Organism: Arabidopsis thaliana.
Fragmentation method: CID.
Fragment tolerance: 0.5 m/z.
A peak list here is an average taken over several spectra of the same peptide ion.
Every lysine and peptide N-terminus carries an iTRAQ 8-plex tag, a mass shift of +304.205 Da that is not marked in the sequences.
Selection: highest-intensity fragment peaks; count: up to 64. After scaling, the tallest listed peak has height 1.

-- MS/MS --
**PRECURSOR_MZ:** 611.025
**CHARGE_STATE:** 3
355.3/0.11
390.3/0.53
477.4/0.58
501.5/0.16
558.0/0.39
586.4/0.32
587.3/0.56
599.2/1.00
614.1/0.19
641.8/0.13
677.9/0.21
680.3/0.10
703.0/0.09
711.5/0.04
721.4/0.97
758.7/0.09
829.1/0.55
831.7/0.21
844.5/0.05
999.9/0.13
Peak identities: 390.3 [y3 +QSR], 477.4 [y4 +S], 831.7 [y7 +LLQ], 501.5 [y9^2 +GL], 614.1 [b9^2], 677.9 [b10^2 +Q], 721.4 [b11^2 +S], 829.1 [b13^2 +QS], 586.4 [b3-H2O]
Best match: VSLPEGLLLQSQSR
Reliability: probable
Could also be: n/a
Mods: only the fixed ones
Molecular formula: C73[13C]7H139N22[15N]O25
Intensity explained: 58%
Bonds covered: 6 of 13
Source protein: Phospholipase A1-IIdelta (At2g42690, Q9SJI7)